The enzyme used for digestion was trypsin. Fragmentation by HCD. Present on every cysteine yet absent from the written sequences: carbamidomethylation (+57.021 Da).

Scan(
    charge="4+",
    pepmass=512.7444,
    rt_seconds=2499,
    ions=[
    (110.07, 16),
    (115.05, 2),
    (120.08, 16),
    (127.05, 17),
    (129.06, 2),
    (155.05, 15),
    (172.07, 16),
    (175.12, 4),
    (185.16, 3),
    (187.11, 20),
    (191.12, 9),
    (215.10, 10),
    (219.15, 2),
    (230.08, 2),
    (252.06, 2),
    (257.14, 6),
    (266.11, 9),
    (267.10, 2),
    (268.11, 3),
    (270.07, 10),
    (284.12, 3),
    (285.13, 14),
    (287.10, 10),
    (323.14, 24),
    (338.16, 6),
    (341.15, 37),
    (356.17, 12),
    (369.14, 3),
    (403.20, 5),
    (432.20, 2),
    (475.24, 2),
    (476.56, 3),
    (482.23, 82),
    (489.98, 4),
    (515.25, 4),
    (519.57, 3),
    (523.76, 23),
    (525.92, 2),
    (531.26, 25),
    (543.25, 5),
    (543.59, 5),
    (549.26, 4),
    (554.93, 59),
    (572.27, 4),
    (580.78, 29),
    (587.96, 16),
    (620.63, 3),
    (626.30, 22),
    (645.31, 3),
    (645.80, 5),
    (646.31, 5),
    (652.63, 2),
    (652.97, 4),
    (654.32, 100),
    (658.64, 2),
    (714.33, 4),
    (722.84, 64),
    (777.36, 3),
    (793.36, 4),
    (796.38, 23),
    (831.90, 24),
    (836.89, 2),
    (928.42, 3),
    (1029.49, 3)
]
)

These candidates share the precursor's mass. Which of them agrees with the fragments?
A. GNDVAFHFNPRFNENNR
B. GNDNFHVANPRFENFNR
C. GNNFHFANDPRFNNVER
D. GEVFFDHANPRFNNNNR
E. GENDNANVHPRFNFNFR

A

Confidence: confident, 99%
Assignments:
y1: 175.12
y3: 403.20
y6: 793.36
y7++: 475.24
y8++: 523.76
y9++: 580.78
y10++: 654.32
y11++: 722.84
y11+++: 482.23
y12++: 796.38
y12+++: 531.26
y13++: 831.90
y13+++: 554.93
y14+++: 587.96
y15+++: 626.30
b2: 172.07
b3: 287.10
b14+++: 549.26
y8-NH3: 1029.49
y8-NH3++: 515.25
y9-NH3++: 572.27
y10-H2O++: 645.31
y10-NH3++: 645.80
y11-NH3++: 714.33
b2-NH3: 155.05
b3-NH3: 270.07
b4-NH3: 369.14
b16-H2O++: 928.42
int. DV-CO: 187.11
int. DV: 215.10
int. ND: 230.08
int. FH-CO: 257.14
int. FH: 285.13
int. AFH: 356.17
int. FHF: 432.20
Imm-H: 110.07
Imm-F: 120.08
y10-NH3++ isotope: 646.31